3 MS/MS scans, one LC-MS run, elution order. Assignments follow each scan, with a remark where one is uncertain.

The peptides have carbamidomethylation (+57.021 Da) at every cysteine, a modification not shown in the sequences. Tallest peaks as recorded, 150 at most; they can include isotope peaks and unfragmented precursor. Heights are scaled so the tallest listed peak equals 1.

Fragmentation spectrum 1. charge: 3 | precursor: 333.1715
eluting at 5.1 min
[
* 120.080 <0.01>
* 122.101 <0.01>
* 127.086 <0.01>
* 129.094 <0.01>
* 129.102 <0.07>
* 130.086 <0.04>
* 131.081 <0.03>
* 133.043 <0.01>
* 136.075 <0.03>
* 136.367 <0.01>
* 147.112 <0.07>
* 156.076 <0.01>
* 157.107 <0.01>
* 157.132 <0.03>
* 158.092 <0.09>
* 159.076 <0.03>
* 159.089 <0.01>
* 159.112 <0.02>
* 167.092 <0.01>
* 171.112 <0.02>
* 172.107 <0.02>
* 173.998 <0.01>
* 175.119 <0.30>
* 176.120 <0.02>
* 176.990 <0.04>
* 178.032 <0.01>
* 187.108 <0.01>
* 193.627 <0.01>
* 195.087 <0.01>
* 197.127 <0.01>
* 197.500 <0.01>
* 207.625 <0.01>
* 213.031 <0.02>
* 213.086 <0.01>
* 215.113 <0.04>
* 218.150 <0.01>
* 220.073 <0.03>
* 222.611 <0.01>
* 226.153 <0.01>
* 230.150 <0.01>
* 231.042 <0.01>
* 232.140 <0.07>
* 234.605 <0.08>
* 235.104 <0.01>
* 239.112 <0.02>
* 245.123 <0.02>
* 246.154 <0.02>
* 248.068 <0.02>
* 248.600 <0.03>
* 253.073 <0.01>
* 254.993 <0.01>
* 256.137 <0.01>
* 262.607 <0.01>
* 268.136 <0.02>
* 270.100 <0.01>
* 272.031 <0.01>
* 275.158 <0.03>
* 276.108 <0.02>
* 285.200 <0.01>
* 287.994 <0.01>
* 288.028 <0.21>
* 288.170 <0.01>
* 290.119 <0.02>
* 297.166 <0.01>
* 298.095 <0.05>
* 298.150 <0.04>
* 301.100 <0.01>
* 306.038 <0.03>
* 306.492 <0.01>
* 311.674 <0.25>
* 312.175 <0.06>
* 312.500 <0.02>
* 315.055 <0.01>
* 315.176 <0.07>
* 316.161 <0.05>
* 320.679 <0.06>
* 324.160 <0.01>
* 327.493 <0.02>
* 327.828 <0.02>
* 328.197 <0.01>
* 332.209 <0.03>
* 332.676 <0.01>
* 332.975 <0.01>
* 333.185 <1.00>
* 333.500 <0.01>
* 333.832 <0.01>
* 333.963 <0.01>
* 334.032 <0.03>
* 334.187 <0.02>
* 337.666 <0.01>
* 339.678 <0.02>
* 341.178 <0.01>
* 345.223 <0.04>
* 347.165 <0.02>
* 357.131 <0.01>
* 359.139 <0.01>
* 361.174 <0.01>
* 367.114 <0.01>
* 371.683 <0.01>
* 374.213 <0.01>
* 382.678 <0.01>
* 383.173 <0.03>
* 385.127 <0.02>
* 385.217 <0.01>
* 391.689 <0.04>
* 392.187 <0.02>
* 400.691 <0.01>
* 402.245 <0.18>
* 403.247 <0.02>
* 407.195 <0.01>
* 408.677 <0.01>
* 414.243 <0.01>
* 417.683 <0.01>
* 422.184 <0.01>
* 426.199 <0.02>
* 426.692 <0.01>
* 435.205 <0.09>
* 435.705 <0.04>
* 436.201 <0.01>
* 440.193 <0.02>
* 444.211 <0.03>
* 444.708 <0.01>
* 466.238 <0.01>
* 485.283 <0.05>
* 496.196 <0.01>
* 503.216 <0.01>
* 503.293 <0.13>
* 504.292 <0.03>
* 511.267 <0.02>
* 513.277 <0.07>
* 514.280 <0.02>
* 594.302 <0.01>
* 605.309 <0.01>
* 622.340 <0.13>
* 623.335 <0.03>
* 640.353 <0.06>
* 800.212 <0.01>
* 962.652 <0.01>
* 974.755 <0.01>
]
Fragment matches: no ion series assigned
Match: unassigned

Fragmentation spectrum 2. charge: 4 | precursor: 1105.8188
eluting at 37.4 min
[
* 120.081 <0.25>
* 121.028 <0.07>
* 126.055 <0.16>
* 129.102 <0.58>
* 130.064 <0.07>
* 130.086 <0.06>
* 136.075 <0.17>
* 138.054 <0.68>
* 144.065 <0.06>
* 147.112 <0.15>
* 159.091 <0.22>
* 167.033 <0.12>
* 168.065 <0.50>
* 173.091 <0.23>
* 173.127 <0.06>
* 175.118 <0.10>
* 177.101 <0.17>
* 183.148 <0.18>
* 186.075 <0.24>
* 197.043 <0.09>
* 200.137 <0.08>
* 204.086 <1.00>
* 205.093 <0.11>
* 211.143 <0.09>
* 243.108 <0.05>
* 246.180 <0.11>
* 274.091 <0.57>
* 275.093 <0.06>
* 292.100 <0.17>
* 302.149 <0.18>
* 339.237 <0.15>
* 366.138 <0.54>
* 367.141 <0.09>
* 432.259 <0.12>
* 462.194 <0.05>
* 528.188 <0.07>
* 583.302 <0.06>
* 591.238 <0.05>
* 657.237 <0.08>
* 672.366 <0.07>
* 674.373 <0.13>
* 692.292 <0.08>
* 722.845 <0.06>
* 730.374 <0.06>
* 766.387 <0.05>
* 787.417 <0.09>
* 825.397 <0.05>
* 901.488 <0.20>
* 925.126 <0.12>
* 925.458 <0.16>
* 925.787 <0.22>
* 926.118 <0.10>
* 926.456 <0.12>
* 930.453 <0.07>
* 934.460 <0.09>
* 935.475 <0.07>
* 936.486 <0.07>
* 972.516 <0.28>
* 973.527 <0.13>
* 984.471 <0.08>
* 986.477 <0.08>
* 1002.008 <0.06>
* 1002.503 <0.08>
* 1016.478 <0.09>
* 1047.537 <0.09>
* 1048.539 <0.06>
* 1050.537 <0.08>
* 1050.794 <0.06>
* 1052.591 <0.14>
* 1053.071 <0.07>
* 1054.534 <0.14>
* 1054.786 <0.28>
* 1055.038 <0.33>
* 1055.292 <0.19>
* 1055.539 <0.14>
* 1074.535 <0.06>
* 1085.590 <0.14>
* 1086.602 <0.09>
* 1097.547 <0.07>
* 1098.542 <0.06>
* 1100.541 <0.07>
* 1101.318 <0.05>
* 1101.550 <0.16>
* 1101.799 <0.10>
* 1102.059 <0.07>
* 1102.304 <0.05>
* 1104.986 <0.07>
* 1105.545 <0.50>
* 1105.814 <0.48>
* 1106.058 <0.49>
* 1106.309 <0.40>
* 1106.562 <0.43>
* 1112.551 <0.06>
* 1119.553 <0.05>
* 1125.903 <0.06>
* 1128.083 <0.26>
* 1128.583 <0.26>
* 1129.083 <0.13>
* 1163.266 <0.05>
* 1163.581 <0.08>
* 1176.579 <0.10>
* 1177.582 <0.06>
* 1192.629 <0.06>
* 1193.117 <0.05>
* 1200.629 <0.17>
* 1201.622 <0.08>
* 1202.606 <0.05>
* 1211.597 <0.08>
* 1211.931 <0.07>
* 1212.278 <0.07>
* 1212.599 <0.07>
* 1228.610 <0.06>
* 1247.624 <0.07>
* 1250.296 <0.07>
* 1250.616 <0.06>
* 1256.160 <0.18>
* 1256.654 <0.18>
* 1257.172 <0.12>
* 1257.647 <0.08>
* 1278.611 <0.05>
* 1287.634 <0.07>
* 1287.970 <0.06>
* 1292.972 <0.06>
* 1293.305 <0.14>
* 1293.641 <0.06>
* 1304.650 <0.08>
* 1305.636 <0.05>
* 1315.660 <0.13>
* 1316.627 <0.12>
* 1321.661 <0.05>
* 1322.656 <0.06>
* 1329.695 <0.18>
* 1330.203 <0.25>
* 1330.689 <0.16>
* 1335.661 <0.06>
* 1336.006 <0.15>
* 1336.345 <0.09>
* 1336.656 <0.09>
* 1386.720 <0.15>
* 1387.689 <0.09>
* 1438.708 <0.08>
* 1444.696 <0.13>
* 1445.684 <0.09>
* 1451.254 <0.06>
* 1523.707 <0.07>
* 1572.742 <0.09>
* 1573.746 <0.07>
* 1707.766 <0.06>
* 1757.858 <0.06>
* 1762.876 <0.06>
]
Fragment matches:
y1 +K	147.112
y2 +V	246.180
y3 +W	432.259
y5 +NQ	674.373
y7 +NI	901.488
y8 +A	972.516
y9 +L	1085.590
y10 +D	1200.629
y11 +D	1315.660
y12 +E	1444.696
y12++	722.845
y13 +Q	1572.742
y15 +GK	1757.858
y20++	1128.083
y23++ +GAK	1256.160
y24++ +F	1329.695
y34+++	1292.972
y35+++ +K	1335.661
y37++++ +PI	1054.534
b2 +GF	205.093
b3 +P	302.149
b6 +IKE	672.366
b8 +DF	934.460
b9 +L	1047.537
b10 +E	1176.579
b11 +Q	1304.650
b33+++	1211.597
y1-H2O	129.102
y1-NH3	130.086
y20-NH3++	1119.553
y23-NH3++	1247.624
b11-NH3	1287.634
b19-NH3++	1074.535
b24-H2O++	1322.656
a2	177.101
parent-NH3++++	1101.318
int PIK	339.237
int PIKED	583.302
int PIKEDF	730.374
imm F	120.081
imm W	159.091
y8 13C	973.527
b9 13C	1048.539
y37++++ 13C	1054.786
y37++++ 13C2	1055.038
y37++++ 13C3	1055.292
y9 13C	1086.602
y20++ 13C	1128.583
y20++ 13C2	1129.083
b10 13C	1177.582
y10 13C	1201.622
b33+++ 13C	1211.931
y23++ 13C	1256.654
y34+++ 13C	1293.305
y34+++ 13C2	1293.641
y24++ 13C	1330.203
y35+++ 13C	1336.006
y35+++ 13C2	1336.345
y13 13C	1573.746
Match: GFPIKEDFLEQSEQLFGAKPVSLTGKQEDDLANINQWVK at M+1 [fairly high, 90%]

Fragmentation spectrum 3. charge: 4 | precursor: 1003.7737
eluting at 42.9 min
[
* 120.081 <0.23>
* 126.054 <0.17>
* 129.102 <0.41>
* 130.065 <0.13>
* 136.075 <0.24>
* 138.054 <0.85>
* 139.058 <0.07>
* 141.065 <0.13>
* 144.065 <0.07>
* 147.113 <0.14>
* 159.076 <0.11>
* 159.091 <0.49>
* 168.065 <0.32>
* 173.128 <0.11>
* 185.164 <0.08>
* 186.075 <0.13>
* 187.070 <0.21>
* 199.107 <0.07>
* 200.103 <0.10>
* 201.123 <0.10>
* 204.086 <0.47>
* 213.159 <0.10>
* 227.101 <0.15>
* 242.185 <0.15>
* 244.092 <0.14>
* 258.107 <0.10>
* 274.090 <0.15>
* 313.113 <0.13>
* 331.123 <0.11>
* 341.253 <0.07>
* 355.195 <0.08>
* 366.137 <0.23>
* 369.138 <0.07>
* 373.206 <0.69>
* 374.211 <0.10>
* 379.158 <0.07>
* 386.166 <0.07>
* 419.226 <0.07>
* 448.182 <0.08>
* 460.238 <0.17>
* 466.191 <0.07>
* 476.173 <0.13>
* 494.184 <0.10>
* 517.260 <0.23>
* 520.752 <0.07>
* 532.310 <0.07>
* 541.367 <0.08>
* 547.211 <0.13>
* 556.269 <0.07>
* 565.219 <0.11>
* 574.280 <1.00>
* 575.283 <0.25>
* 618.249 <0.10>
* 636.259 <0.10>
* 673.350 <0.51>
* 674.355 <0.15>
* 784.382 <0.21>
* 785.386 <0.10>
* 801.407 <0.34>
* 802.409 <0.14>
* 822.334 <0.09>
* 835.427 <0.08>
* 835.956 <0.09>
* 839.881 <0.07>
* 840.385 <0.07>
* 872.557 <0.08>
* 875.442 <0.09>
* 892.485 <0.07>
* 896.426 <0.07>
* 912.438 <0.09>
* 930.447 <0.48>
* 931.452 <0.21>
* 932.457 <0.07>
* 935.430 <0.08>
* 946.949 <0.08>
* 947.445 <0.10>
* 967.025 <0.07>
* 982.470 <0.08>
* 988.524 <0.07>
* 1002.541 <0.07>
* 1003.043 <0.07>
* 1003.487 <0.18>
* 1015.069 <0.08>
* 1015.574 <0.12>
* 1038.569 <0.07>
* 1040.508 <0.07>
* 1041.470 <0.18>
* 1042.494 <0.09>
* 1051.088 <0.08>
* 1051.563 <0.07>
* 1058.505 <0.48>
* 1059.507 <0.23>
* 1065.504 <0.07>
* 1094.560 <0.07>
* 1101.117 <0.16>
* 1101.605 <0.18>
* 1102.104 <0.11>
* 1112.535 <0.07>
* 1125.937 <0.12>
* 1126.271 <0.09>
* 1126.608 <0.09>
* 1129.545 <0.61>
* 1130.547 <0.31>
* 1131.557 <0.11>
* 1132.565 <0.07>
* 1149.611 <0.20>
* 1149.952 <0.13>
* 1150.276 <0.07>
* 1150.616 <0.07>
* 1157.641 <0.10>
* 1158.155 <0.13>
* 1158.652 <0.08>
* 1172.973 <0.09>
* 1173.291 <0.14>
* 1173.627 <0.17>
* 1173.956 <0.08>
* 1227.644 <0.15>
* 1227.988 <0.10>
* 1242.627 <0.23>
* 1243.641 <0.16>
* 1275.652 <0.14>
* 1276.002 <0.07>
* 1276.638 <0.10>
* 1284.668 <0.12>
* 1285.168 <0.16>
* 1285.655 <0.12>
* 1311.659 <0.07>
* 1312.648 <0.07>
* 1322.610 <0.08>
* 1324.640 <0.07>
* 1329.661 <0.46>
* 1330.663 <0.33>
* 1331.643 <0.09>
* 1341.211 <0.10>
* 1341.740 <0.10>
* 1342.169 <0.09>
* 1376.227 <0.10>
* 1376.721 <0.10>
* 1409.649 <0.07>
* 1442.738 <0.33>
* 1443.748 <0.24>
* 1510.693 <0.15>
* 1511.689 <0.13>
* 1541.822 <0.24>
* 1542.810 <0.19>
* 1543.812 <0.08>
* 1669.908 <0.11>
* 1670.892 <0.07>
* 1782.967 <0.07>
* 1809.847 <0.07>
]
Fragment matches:
y1 +K	147.113
y3 +PE	373.206
y4 +S	460.238
y5 +G	517.260
y6 +G	574.280
y7 +V	673.350
y8 +Q	801.407
y9 +E	930.447
y10 +Q	1058.505
y11 +A	1129.545
y12 +L	1242.627
y13 +S	1329.661
y14 +L	1442.738
y15 +V	1541.822
y16 +K	1669.908
y19++ +FVL	1015.069
y21++ +TA	1101.117
y22++ +L	1157.641
y33+++	1172.973
b2 +AD	187.070
b3 +G	244.092
b4 +S	331.123
b5 +Y	494.184
b6 +A	565.219
b7 +A	636.259
b8 +W	822.334
b9 +L	935.430
b13	1322.610
b14 +S	1409.649
b15 +T	1510.693
b17 +WL	1809.847
b24++	1284.668
b25++ +L	1341.211
y1-H2O	129.102
y3-H2O	355.195
y6-H2O	556.269
y8-NH3	784.382
y9-H2O	912.438
y10-H2O	1040.508
y10-NH3	1041.470
y10-H2O++	520.752
y13-H2O	1311.659
y13-NH3	1312.648
b4-H2O	313.113
b5-H2O	476.173
b6-H2O	547.211
b7-H2O	618.249
b16-H2O++	839.881
b17-H2O++	896.426
b18-H2O++	946.949
b19-H2O++	982.470
b24-H2O++	1275.652
a2	159.076
a5	466.191
int LS-CO	173.128
int VL-CO	185.164
int PE-CO	199.107
int AQ	200.103
int LS	201.123
int VL	213.159
int PE	227.101
int LK	242.185
int QE	258.107
int VLK	341.253
int GSYA	379.158
int QEQ	386.166
int TAFV	419.226
imm F	120.081
imm Y	136.075
imm W	159.091
y3 13C	374.211
y6 13C	575.283
y7 13C	674.355
y8-NH3 13C	785.386
y8 13C	802.409
b16-H2O++ 13C	840.385
y9 13C	931.452
y9 13C2	932.457
b18-H2O++ 13C	947.445
y19++ 13C	1015.574
y10 13C	1059.507
y11 13C	1130.547
y11 13C2	1131.557
y11 13C3	1132.565
y12 13C	1243.641
b24++ 13C	1285.168
y13 13C	1330.663
y14 13C	1443.748
b15 13C	1511.689
Match: ADGSYAAWLSRGSSTWLTAFVLKVLSLAQEQVGGSPEK at M+2 [high, 99%]
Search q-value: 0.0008

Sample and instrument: Taxonomy: Homo sapiens. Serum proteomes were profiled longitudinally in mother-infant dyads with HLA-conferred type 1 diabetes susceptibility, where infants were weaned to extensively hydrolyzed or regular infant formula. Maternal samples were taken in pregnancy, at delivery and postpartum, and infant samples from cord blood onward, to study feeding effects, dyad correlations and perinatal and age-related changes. Digest: trypsin. MS instrument: Q Exactive HF | fragmentation: HCD.